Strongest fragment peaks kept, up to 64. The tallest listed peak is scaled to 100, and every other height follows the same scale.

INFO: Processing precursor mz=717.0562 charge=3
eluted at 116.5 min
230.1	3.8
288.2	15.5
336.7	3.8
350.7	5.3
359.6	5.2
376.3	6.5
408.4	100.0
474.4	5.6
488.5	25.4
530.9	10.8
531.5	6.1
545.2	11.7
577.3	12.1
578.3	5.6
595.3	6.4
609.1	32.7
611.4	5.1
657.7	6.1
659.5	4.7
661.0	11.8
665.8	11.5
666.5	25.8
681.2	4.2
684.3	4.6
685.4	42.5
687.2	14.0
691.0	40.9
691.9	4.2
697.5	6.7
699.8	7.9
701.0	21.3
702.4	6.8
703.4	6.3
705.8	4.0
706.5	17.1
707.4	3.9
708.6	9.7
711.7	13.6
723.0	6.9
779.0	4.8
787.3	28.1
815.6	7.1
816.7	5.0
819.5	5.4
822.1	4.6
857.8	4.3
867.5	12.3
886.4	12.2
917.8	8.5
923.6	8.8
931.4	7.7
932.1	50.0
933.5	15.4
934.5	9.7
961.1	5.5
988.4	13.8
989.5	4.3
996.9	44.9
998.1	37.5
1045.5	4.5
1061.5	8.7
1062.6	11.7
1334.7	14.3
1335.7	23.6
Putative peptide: (tmt)-K(tmt)LDC(cam)IQNLEC(cam)EIR - near certain, 99%
Modifications: a TMT 6/10/11-plex tag on the N-terminus, a TMT 6/10/11-plex tag on K1, carbamidomethylation on C4 and carbamidomethylation on C10
Elemental formula: C85[13C]8H159N23[15N]2O28S2
Calculated mass: 2148.1437 Da
Bond coverage: 10 of 12
From protein: Transcription regulator protein BACH2 (BACH2, Q9BYV9)
Location: 667-679
Ion assignments: y2 288.2 | b2(2+) 350.7 | b3(2+) 408.4 | b4(2+) 488.5 | y8(2+) 531.5 | b5(2+) 545.2 | y4 577.3 | y4 iso1 578.3 | b6(2+) 609.1 | b7(2+) 665.8 | y5 706.5 | y5 iso1 707.4 | b9(2+) 787.3 | b3 815.6 | y6 819.5 | b11(2+) 931.4 | y7 933.5 | y7 iso1 934.5 | b12(2+) 988.4 | y8 1061.5 | y10 1334.7

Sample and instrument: The sample was taken from Homo sapiens. Experimental condition: run type: fraction series; strain: Jurkat; material: cells; health: T-cell acute lymphoblastic leukemia cell line; time: 4 hours; tmt channels: vehicle (DMSO) x3, ALV1 1 µM, ALV2 1 µM; fraction: 12. Protein cleavage by trypsin. Instrument and fragmentation method: Orbitrap Fusion Lumos, CID. Expect fragment mass errors of up to 0.5 m/z.